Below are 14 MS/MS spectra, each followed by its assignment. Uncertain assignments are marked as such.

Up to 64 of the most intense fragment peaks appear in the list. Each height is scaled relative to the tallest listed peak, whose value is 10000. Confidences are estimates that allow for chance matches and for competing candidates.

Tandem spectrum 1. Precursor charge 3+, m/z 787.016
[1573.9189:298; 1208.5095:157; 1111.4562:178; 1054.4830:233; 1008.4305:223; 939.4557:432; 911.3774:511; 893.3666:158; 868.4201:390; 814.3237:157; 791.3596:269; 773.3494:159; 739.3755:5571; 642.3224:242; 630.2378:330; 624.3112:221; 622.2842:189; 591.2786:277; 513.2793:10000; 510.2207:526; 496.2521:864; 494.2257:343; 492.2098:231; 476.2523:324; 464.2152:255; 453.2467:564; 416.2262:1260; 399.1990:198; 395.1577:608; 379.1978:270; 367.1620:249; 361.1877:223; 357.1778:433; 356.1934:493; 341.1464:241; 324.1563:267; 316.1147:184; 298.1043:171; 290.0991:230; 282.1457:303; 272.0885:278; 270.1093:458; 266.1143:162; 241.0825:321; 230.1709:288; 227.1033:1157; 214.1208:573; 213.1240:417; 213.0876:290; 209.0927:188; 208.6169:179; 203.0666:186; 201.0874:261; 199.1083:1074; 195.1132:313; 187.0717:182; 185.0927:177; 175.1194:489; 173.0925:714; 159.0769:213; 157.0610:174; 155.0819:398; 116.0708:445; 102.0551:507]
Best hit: EEGPPPPSPDGASSDAEPEPPSGR 90%
Calculated mass: 2358.0248 Da | Bond coverage: 11 of 23
Assigned peaks:
y1	175.1194
y4	416.2262
y4++	208.6169
y5	513.2793
y6	642.3224
y7	739.3755
y8	868.4201
y9	939.4557
y10	1054.4830
b3	316.1147
b5	510.2207
b8	791.3596
y4-NH3	399.1990
y5-NH3	496.2521
y6-H2O	624.3112
y7-H2O++	361.1877
b2-H2O	241.0825
b3-H2O	298.1043
b4-H2O	395.1577
b5-H2O	492.2098
b8-H2O	773.3494
a1	102.0551
int GP	155.0819
int AS	159.0769
int AE-CO	173.0925
int PS	185.0927
int EG	187.0717
int PP	195.1132
int EP-CO	199.1083
int AE	201.0874
int SD	203.0666
int EP-H2O	209.0927
int PD	213.0876
int EP	227.1033
int PDG	270.1093
int SSD-H2O	272.0885
int PPS	282.1457
int SSD	290.0991
int PEP	324.1563
int PDGA	341.1464
int PPPS	379.1978
int PPPPS	476.2523
int PPSPD	494.2257
int PPPSPD	591.2786

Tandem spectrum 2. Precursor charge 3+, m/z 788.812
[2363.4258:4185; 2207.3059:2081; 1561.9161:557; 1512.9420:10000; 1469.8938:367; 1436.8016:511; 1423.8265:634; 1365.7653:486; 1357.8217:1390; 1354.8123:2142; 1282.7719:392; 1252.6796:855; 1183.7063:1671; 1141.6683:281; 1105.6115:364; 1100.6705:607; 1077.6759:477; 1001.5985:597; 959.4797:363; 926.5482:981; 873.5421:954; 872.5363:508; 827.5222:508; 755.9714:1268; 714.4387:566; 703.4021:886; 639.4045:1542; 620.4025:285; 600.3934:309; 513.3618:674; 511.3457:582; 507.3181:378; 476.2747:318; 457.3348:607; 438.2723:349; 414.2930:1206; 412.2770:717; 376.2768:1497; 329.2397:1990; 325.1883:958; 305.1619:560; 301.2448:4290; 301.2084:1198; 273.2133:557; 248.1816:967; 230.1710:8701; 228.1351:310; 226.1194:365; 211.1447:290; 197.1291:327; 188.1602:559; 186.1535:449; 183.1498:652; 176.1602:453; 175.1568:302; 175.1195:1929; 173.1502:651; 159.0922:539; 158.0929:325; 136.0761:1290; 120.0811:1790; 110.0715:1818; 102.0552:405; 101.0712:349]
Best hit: (+229.16)-ALVSNLISTK(+229.16)EELMK(+229.16) at M+1 90%
Calculated mass: 2362.4114 Da | Bond coverage: 10 of 14
Assigned peaks:
y1	376.2768
y2	507.3181
y3	620.4025
y8	1423.8265
b1	301.2084
b2	414.2930
b3	513.3618
b4	600.3934
b5	714.4387
b6	827.5222
a1	273.2133
p	2363.4258
imm E	102.0552
tag ion	230.1710

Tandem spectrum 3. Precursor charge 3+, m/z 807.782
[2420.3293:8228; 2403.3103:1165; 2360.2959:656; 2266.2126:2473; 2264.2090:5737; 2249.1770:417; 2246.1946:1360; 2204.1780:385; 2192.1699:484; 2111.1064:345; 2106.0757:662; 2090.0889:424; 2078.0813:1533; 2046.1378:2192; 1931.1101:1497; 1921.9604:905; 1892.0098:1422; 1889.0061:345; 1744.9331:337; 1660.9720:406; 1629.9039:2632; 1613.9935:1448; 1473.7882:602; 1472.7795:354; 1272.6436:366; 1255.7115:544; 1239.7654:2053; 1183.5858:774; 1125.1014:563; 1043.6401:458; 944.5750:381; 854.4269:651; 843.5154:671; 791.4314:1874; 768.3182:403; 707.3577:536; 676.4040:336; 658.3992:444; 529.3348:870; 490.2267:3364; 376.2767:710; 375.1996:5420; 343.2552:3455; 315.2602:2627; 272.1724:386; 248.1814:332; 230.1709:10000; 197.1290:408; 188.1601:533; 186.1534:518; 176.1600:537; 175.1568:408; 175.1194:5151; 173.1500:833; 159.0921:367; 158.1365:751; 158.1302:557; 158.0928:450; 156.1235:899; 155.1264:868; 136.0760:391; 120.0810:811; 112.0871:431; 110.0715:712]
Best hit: (+229.16)-IWFDK(+229.16)FK(+229.16)YDDAER at M+1 99%
Calculated mass: 2419.3145 Da | Bond coverage: 9 of 12
Assigned peaks:
y1	175.1194
y3	375.1996
y4	490.2267
y6	768.3182
y8	1272.6436
y9	1629.9039
y10	1744.9331
y11	1892.0098
y12	2078.0813
b1	343.2552
b2	529.3348
b3	676.4040
b4	791.4314
b9	1931.1101
b10	2046.1378
y1-NH3	158.0928
b3-H2O	658.3992
a1	315.2602
p	2420.3293
imm R-NH3	112.0871
imm F	120.0810
imm Y	136.0760
imm W	159.0921
tag ion	230.1709

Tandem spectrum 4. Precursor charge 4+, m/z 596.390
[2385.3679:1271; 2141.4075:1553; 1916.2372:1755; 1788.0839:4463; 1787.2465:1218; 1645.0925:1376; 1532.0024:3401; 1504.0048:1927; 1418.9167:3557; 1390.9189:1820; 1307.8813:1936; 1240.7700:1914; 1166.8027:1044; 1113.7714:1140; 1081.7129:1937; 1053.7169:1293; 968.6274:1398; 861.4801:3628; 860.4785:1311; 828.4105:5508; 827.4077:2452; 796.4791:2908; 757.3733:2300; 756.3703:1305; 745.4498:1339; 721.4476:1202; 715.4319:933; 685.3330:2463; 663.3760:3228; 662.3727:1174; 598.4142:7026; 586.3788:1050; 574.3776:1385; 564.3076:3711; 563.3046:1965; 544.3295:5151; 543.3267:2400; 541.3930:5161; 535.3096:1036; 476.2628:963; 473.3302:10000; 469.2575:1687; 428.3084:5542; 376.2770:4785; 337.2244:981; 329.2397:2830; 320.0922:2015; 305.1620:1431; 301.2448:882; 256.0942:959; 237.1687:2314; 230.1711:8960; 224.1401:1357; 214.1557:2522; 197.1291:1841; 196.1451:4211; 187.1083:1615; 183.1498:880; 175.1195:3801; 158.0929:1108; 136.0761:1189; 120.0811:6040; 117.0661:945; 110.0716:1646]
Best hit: QILLPFRK(+229.16)PLIIFTPK(+229.16) 90%
Calculated mass: 2381.5332 Da | Bond coverage: 5 of 15
Assigned peaks:
y1	376.2770
y2	473.3302
y2++	237.1687
y3	574.3776
y4	721.4476
y14	2141.4075
b2-H2O	224.1401
b3-H2O	337.2244
b10-NH3	1418.9167
b11-NH3	1532.0024
b12-NH3	1645.0925
a2	214.1557
int PFRK(+229.16)PL	968.6274
imm F	120.0811
tag ion	230.1711

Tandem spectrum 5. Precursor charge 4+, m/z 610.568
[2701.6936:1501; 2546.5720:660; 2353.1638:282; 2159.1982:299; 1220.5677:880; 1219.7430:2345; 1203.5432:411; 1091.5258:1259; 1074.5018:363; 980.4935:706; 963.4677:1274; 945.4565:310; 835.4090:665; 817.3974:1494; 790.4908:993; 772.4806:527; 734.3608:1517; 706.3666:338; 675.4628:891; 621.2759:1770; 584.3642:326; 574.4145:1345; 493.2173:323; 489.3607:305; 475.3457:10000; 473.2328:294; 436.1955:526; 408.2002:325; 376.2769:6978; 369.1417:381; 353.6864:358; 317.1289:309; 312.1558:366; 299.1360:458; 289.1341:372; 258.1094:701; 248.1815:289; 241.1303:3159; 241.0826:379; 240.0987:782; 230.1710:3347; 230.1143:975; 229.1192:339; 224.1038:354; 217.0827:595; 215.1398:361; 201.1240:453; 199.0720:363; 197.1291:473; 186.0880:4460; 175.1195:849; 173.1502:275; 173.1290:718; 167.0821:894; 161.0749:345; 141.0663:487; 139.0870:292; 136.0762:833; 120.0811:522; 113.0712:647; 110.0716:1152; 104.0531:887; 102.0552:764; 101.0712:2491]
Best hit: GAGMP(+15.99)GQHGQITQQELDTVVK(+229.16) 90%
Calculated mass: 2438.2427 Da | Bond coverage: 7 of 20
Assigned peaks:
y1	376.2769
y2	475.3457
y3	574.4145
y4	675.4628
y5	790.4908
b3	186.0880
b4	317.1289
y5-H2O	772.4806
a2	101.0712
a4	289.1341
int TV-CO	173.1290
int IT-H2O	197.1291
int DT-H2O	199.0720
int TV	201.1240
int IT	215.1398
int DT	217.0827
int LD	229.1192
int TQ	230.1143
int QE-H2O	240.0987
int QE	258.1094
int P(+15.99)GQ	299.1360
int P(+15.99)GQH	436.1955
int P(+15.99)GQHG	493.2173
int P(+15.99)GQHGQ	621.2759
imm E	102.0552
imm M	104.0531
imm H	110.0716
tag ion	230.1710

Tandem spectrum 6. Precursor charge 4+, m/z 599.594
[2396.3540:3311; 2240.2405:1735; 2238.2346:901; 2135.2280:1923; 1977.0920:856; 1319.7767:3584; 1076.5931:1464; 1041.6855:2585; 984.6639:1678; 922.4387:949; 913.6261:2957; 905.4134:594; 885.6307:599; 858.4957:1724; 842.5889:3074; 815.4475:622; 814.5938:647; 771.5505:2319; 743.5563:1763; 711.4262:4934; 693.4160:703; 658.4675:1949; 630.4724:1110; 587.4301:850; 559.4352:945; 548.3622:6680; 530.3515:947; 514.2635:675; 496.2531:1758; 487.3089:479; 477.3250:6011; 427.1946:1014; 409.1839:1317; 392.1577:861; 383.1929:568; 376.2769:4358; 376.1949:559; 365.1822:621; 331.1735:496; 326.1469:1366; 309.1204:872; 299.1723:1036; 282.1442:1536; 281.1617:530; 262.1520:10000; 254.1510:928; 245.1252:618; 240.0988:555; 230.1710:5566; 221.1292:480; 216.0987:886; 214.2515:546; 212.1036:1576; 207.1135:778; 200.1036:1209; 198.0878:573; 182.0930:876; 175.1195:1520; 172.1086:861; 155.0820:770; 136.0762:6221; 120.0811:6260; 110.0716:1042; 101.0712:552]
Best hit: (+229.16)-K(+229.16)ALAAAGYDVEK(+229.16)N(+0.98)NSR 55%; else (+229.16)-K(+229.16)ALAAAGYDVEK(+229.16)NN(+0.98)SR 40%
Localization is not certain.
Assigned peaks (top candidate):
y1	175.1195
y2	262.1520
y3	376.1949
y7	1076.5931
b1	587.4301
b2	658.4675
b3	771.5505
b4	842.5889
b5	913.6261
b6	984.6639
b7	1041.6855
b9	1319.7767
y2-NH3	245.1252
a1	559.4352
a2	630.4724
a3	743.5563
a4	814.5938
a5	885.6307
int AAG	200.1036
imm Y	136.0762
tag ion	230.1710

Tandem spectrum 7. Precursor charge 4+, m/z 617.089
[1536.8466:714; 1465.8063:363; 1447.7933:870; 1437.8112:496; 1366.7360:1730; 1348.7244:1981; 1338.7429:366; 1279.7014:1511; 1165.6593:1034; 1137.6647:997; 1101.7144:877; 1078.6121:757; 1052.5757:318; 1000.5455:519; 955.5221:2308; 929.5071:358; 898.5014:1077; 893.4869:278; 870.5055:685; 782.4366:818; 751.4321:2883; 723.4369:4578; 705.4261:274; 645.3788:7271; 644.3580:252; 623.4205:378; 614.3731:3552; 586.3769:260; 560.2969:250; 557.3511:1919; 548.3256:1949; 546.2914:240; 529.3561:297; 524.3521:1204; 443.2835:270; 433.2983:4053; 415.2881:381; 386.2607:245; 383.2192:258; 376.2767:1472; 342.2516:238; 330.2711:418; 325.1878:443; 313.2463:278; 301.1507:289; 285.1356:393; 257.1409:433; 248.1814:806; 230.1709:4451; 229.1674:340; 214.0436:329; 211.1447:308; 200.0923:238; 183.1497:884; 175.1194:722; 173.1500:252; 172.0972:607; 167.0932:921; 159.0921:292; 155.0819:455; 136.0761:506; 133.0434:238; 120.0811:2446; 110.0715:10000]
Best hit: (+229.16)-VK(+100.02)GHFGPINSVAFHPDGK(+229.16) 90%
Calculated mass: 2464.3269 Da | Bond coverage: 16 of 17
Assigned peaks:
y1	376.2767
y2	433.2983
y3	548.3256
y4	645.3788
y5	782.4366
y6	929.5071
y7	1000.5455
b2	557.3511
b3	614.3731
b4	751.4321
b5	898.5014
b6	955.5221
b7	1052.5757
b8	1165.6593
b9	1279.7014
b10	1366.7360
b11	1465.8063
b12	1536.8466
y2-H2O	415.2881
b10-H2O	1348.7244
b11-H2O	1447.7933
a2	529.3561
a3	586.3769
a4	723.4369
a5	870.5055
a8	1137.6647
a10	1338.7429
a11	1437.8112
int GP	155.0819
int PI-CO	183.1497
int PI	211.1447
int HF-CO	257.1409
int HF	285.1356
int NSV	301.1507
int PIN	325.1878
imm H	110.0715
imm F	120.0811
tag ion	230.1709

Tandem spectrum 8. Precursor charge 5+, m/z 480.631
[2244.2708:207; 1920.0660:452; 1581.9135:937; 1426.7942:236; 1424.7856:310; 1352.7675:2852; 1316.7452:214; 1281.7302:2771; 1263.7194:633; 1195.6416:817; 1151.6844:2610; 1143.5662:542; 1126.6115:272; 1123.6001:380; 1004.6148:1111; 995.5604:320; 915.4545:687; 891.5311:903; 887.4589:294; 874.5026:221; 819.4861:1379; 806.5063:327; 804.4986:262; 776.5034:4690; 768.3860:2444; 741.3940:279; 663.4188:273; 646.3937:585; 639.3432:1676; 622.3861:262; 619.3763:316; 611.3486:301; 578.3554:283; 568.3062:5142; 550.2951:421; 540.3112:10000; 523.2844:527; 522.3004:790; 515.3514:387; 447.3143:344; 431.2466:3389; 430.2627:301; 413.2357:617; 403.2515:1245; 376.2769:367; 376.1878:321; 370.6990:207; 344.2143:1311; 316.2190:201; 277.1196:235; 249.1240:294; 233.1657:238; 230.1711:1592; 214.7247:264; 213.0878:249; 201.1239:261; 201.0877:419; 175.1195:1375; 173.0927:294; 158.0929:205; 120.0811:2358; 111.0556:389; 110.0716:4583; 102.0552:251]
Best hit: FPAEDEFPDLSAHNNHMAK(+229.16) 35%; else another sequence or form 65%
Assigned peaks:
y1	376.2769
y2	447.3143
y3	578.3554
imm E	102.0552
imm H	110.0716
imm F	120.0811
tag ion	230.1711

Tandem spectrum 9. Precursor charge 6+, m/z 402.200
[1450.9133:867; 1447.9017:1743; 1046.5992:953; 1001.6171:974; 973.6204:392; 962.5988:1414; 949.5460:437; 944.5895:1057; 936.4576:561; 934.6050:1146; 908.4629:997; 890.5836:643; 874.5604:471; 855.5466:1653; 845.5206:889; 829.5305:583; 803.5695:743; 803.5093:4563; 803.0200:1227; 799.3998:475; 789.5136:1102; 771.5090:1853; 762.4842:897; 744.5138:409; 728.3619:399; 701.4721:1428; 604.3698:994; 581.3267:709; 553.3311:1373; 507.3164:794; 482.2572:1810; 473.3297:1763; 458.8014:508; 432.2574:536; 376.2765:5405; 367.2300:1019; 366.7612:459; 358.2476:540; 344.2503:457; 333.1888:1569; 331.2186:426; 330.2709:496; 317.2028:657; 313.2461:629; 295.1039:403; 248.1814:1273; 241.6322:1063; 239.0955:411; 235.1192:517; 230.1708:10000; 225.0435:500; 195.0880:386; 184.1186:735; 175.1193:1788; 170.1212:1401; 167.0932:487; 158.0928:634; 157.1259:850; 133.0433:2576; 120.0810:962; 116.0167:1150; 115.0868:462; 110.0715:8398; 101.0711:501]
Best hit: (+229.16)-HDVM(+15.99)AHVHTFGHC(+57.02)C(+57.02)PK(+229.16) at M+1 99%
Calculated mass: 2406.1549 Da | Bond coverage: 8 of 15
Assigned peaks:
y1	376.2765
y2	473.3297
b1	367.2300
b1++	184.1186
b2	482.2572
b2++	241.6322
b3	581.3267
b4	728.3619
b5	799.3998
b6	936.4576
a3	553.3311
a6	908.4629
imm H	110.0715
imm F	120.0810
imm C(cam)	133.0433
tag ion	230.1708

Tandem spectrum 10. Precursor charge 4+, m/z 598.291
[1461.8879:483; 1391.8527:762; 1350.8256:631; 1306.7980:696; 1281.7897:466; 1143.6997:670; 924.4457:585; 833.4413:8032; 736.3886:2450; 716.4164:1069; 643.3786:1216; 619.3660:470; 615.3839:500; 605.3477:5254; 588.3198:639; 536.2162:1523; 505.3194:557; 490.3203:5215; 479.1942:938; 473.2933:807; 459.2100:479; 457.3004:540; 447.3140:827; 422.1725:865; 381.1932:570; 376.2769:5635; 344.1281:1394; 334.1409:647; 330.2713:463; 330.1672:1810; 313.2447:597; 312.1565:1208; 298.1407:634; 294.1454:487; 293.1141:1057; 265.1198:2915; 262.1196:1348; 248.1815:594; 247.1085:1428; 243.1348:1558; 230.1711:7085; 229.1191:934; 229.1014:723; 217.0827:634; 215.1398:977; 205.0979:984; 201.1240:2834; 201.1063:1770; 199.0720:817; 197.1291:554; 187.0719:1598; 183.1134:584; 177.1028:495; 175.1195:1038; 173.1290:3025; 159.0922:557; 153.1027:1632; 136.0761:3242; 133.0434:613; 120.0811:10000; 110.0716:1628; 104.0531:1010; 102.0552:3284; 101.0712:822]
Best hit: EYFGGFGEVESIELPMDNK(+229.16) 90%
Calculated mass: 2389.1351 Da | Bond coverage: 6 of 18
Assigned peaks:
y1	376.2769
y2	490.3203
y3	605.3477
y4	736.3886
y5	833.4413
b2	293.1141
y2-NH3	473.2933
y3-NH3	588.3198
b3-H2O	422.1725
b4-H2O	479.1942
b5-H2O	536.2162
a1	102.0552
a2	265.1198
int SI-CO	173.1290
int FG-CO	177.1028
int SI-H2O	183.1134
int GE	187.0719
int ES-H2O	199.0720
int PM-CO	201.1063
int SI	201.1240
int FG	205.0979
int IE-CO	215.1398
int ES	217.0827
int PM	229.1014
int EV	229.1191
int IE	243.1348
int FGG	262.1196
int ESI-H2O	312.1565
int ESI	330.1672
int FGE	334.1409
int PMD	344.1281
int ESIE	459.2100
imm M	104.0531
imm F	120.0811
imm Y	136.0761
tag ion	230.1711

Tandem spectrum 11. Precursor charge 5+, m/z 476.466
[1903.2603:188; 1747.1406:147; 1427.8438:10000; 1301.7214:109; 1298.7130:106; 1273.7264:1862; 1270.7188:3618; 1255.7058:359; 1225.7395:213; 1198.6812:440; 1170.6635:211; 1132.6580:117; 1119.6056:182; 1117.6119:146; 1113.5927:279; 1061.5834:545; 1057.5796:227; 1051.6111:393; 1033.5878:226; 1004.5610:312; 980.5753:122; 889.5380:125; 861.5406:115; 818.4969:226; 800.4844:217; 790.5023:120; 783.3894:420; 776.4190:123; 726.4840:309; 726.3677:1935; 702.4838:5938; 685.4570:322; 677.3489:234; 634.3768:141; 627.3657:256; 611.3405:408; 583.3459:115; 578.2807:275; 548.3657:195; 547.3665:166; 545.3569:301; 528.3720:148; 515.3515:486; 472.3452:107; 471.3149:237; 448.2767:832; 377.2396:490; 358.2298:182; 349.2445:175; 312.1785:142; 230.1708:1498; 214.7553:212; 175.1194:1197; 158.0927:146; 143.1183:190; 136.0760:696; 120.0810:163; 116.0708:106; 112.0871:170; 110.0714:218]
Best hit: (+229.16)-AC(+57.02)K(+229.16)AN(+0.98)GVTDLLVVHEHR 90%
Calculated mass: 2377.2942 Da | Bond coverage: 10 of 16
Assigned peaks:
y1	175.1194
y2	312.1785
y4	578.2807
y5	677.3489
y6	776.4190
y9	1117.6119
b3	818.4969
b4	889.5380
b5	1004.5610
b6	1061.5834
y1-NH3	158.0927
b3-H2O	800.4844
a3	790.5023
a4	861.5406
a6	1033.5878
imm H	110.0714
imm R-NH3	112.0871
tag ion	230.1708

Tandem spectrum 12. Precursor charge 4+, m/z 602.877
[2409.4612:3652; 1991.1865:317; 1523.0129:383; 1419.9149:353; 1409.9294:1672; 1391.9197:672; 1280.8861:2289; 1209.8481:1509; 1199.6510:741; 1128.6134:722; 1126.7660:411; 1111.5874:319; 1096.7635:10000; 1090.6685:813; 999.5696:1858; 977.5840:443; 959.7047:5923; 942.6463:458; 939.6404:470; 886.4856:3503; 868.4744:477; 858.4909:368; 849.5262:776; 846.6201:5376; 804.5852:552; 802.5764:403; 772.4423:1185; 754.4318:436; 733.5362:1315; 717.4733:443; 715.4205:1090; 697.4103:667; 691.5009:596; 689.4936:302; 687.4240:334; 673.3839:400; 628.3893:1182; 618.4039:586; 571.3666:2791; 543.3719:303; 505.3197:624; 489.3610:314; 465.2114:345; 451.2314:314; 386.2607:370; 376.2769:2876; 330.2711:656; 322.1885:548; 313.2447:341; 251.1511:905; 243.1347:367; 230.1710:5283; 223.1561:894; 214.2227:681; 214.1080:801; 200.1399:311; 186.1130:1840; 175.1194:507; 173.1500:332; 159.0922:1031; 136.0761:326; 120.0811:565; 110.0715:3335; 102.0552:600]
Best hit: (+229.16)-LK(+100.02)GSGNLEAIHIIK(+229.16)K(+229.16) 90%
Calculated mass: 2407.4771 Da | Bond coverage: 13 of 14
Assigned peaks:
y1	376.2769
y2	733.5362
y3	846.6201
y4	959.7047
y5	1096.7635
y6	1209.8481
y7	1280.8861
y8	1409.9294
y9	1523.0129
b2	571.3666
b3	628.3893
b4	715.4205
b5	772.4423
b6	886.4856
b7	999.5696
b8	1128.6134
b9	1199.6510
y8-H2O	1391.9197
b4-H2O	697.4103
b5-H2O	754.4318
b6-H2O	868.4744
b8-NH3	1111.5874
a2	543.3719
a4	687.4240
a6	858.4909
int IH-CO	223.1561
int LE	243.1347
int IH	251.1511
int AIH	322.1885
int EAIH	451.2314
imm E	102.0552
imm H	110.0715
tag ion	230.1710

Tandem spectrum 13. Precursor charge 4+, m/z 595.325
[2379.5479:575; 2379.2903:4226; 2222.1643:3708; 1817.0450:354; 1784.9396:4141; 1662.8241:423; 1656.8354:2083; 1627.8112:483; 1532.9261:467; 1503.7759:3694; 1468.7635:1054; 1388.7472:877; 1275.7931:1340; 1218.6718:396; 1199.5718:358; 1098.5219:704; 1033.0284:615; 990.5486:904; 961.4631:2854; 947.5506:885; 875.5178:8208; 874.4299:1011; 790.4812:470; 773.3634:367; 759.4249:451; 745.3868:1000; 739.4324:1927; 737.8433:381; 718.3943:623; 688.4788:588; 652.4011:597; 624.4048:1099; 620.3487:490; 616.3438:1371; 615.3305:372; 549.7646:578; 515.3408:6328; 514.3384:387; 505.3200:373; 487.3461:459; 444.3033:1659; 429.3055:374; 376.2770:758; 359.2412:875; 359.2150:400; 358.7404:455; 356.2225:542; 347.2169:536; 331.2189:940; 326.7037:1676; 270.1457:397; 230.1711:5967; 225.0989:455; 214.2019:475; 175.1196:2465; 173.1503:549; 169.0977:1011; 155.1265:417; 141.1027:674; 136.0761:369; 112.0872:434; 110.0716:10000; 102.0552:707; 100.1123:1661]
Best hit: (+229.16)-EK(+229.16)PASTNSDDVRDEK(+229.16) 99%
Calculated mass: 2377.2694 Da | Bond coverage: 7 of 14
Assigned peaks:
y1	376.2770
y2	505.3200
y3	620.3487
y5	875.5178
y6	990.5486
y13	1662.8241
b1	359.2150
b2++	358.7404
b9	1388.7472
b10	1503.7759
y4-NH3	759.4249
a1	331.2189
a2	688.4788
imm E	102.0552
imm R-NH3	112.0872
tag ion	230.1711

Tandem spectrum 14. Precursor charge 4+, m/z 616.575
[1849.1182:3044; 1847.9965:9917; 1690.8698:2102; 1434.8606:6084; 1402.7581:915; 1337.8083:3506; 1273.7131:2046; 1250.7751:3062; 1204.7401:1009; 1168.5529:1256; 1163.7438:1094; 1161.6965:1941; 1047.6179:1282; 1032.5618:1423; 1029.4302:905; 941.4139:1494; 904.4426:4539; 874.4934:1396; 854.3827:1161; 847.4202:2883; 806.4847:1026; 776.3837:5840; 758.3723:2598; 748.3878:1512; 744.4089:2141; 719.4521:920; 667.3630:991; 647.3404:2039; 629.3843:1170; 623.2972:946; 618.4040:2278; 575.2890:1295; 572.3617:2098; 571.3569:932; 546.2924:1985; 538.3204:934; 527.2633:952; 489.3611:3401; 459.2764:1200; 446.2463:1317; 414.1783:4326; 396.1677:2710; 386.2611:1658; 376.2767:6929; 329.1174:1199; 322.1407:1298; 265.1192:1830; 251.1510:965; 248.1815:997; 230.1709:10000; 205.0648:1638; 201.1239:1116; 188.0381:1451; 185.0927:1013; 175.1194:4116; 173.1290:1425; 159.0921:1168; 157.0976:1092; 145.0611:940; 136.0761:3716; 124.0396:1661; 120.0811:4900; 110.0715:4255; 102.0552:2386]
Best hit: EFHLNESGDPSSK(+229.16)STEIK(+229.16) 99%
Calculated mass: 2462.2695 Da | Bond coverage: 11 of 17
Assigned peaks:
y1	376.2767
y2	489.3611
y3	618.4040
y4	719.4521
y5	806.4847
y6	1163.7438
y7	1250.7751
y8	1337.8083
y9	1434.8606
b3	414.1783
b4	527.2633
b9	1029.4302
b3-H2O	396.1677
b5-H2O	623.2972
a1	102.0552
int PSSK(+229.16)	629.3843
imm H	110.0715
imm F	120.0811
tag ion	230.1709

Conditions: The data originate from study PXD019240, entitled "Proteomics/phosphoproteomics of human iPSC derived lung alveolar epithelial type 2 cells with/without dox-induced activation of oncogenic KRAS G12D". In terms of species, the sample is from Homo sapiens. Digested with trypsin. The measurements were made on Q Exactive HF-X. Fragments with a clear isotope pattern were recalculated as singly charged ions.